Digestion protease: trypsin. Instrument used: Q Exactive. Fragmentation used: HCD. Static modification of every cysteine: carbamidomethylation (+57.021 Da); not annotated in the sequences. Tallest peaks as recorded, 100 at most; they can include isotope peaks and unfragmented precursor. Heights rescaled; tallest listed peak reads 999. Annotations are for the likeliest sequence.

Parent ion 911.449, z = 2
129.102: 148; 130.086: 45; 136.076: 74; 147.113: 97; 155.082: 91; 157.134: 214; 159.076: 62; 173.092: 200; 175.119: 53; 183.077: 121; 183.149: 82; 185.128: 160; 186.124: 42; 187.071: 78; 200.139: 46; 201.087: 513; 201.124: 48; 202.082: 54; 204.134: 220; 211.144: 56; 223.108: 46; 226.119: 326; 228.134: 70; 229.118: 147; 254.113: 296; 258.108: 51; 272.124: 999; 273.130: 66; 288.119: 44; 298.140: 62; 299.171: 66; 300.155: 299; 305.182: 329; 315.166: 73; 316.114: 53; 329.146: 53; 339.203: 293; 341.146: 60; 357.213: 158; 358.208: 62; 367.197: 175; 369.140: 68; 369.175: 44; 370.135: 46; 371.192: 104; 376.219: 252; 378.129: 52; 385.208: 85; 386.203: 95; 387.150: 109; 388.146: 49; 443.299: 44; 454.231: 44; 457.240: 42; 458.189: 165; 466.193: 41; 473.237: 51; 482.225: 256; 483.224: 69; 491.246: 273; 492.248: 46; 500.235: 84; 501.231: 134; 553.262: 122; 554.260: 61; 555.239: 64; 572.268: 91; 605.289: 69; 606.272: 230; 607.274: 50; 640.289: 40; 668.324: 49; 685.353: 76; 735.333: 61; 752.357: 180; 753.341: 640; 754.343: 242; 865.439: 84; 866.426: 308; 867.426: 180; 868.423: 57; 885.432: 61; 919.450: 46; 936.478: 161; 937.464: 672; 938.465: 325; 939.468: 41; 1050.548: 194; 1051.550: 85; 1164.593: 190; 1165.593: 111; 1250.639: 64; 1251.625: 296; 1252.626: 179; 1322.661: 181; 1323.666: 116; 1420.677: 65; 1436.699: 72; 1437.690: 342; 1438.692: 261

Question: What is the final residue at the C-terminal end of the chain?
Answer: Lysine, symbol K.

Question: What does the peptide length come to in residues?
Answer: Residues: 18.

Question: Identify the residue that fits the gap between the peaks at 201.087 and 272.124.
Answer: A residue mass of 71.037, that of alanine (A), matches the observed gap of 71.037.

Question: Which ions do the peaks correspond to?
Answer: 147.113 y1, 204.134 y2, 305.182 y3, 376.219 y4, 491.246 y5, 606.272 y6, 753.341 y7, 866.426 y8, 937.464 y9, 1050.548 y10, 1164.593 y11, 1251.625 y12, 1322.661 y13, 1437.690 y14, 201.087 b2, 272.124 b3, 385.208 b4, 500.235 b5, 885.432 b9, 129.102 y1-H2O, 130.086 y1-NH3, 186.124 y2-H2O, 358.208 y4-H2O, 473.237 y5-H2O, 735.333 y7-H2O, 919.450 y9-H2O, 183.077 b2-H2O, 254.113 b3-H2O, 367.197 b4-H2O, 482.225 b5-H2O, 553.262 b6-H2O, 640.289 b7-H2O, 173.092 a2, 357.213 a4, 157.134 int AI-CO, 159.076 int AS, 185.128 int AI, 187.071 int DA, 200.139 int NI-CO, 201.124 int ID-CO, 202.082 int SN, 228.134 int NI, 229.118 int ID, 288.119 int DAT, 299.171 int NIA, 300.155 int AID, 315.166 int SNI, 371.192 int AAID, 378.129 int FN[+0.9840]D, 386.203 int ASNI, 388.146 int DASN, 273.130 b3+i, 483.224 b5-H2O+i, 492.248 y5+i, 607.274 y6+i, 754.343 y7+i, 867.426 y8+i, 868.423 y8+2i, 938.465 y9+i, 939.468 y9+2i, 1051.550 y10+i, 1165.593 y11+i, 1252.626 y12+i, 1323.666 y13+i, 1438.692 y14+i

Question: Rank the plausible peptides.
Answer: EAAIDASNIAIFN[+0.9840]DATGK
Estimated confidence: 0.98